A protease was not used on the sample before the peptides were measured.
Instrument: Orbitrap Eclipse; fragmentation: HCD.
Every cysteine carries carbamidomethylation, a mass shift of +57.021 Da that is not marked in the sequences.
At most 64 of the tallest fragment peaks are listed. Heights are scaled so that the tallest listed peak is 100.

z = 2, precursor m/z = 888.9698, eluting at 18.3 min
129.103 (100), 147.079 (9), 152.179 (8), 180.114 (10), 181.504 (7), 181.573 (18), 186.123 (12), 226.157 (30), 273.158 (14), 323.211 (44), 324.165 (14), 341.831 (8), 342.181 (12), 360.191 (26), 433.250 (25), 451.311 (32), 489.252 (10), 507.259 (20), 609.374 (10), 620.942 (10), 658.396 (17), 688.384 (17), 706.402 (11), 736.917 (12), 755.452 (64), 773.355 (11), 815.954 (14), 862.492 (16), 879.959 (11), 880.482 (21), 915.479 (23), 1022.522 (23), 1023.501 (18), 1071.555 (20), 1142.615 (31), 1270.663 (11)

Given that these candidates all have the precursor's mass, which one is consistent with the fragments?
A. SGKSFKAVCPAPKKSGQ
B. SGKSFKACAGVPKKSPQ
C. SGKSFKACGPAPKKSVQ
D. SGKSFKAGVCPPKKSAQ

Final answer: D, SGKSFKAGVCPPKKSAQ.

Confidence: 0.99
Labelled peaks: 147.08 = y1 | 226.16 = internal PK | 273.16 = b3 | 323.21 = internal PPK | 342.18 = b4-H2O | 360.19 = b4 | 433.25 = y4 | 451.31 = internal PPKK | 489.25 = b5-H2O | 507.26 = b5 | 658.40 = y6 | 688.38 = b7-H2O | 706.40 = b7 | 736.92 = b14(2+) | 755.45 = y7 | 815.95 = b16(2+) | 862.49 = b9 | 880.48 = precursor-NH3(2+) | 915.48 = y8 | 1022.52 = b10 | 1071.56 = y10 | 1142.62 = y11